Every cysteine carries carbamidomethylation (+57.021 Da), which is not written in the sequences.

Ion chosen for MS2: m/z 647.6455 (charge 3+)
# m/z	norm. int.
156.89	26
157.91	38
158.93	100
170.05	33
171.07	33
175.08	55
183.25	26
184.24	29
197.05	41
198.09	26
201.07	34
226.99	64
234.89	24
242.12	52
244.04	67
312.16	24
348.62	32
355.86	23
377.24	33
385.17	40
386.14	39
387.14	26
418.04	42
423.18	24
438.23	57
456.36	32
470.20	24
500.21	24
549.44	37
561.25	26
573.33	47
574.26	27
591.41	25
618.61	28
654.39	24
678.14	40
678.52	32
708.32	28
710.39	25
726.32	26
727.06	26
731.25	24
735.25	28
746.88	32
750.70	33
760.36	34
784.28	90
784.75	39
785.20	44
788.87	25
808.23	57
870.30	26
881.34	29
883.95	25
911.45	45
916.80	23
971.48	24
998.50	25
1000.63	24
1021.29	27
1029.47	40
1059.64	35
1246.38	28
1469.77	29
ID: WGMPPQDAFNSHWLVR (confident, 99%)
Precursor error: -0.3 ppm | Explained intensity: 28% | Source protein: Chromodomain-helicase-DNA-binding protein 5 (CHD5, Q8TDI0) | Position in protein: 1439-1454 | Taxon: Homo sapiens | Order not shown by the fragments: W1-G2, P5-D7, A8-F9, N10-S11, W13-V15
Ion assignments: W immonium = 158.93, y1 = 175.08, b2 = 244.04, y5++ = 355.86, y9+++ = 377.24, y7++ = 456.36, y4 = 573.33, y5 = 710.39, y12-H2O++ = 726.32, y12++ = 735.25, y13++ = 784.28, b15++ = 883.95, y7 = 911.45, y12 = 1469.77

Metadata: In terms of species, the sample is from Homo sapiens. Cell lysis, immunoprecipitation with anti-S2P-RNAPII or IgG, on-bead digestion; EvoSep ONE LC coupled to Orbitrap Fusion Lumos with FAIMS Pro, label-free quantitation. Recorded for this sample: strain: U2OS; material: cell lysate immunoprecipitate; treatment: neocarzinostatin; time: 2 h; antibody: S2P-RNAPII; extract: immunoprecipitation, on-bead digestion. Digestion: trypsin. Instrument and fragmentation method: Orbitrap Fusion Lumos, HCD. Fragment m/z values are accurate only to about 0.5.